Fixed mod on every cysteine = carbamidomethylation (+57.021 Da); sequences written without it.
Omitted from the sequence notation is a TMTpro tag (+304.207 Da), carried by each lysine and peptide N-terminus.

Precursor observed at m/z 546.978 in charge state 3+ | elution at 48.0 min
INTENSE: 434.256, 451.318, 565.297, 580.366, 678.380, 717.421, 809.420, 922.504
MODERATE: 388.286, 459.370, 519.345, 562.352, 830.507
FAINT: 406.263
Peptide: EMLMLHEK
Conf.: confident
Mods: only the fixed ones
Elemental formula: C60[13C]14H125N13[15N]4O19S2
Intensity explained: 94%
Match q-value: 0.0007
From protein: Biogenesis of lysosome-related organelles complex 1 subunit 6 (BLOC1S6, Q9UL45)
Taxon: Homo sapiens
Measured neutral mass: 1637.912 Da
Matched peaks: a1 (406.263) | b1 (434.256) | y1 (451.318) | y2-H2O (562.352) | b2 (565.297) | y2 (580.366) | b3 (678.380) | y3 (717.421) | b4 (809.420) | y4 (830.507) | b5 (922.504)

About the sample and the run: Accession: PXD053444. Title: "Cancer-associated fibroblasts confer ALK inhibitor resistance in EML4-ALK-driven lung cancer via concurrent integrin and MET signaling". Sample source (organism): Homo sapiens. Experimental condition: run type: fraction series; extract: whole proteome (no phospho-enrichment); tmt channels: vehicle (DMSO) or ALK inhibitor (AL1), monoculture or coculture with fibroblasts, 4 replicates each; fraction: 17. The protease here was trypsin. Data were collected on Q Exactive.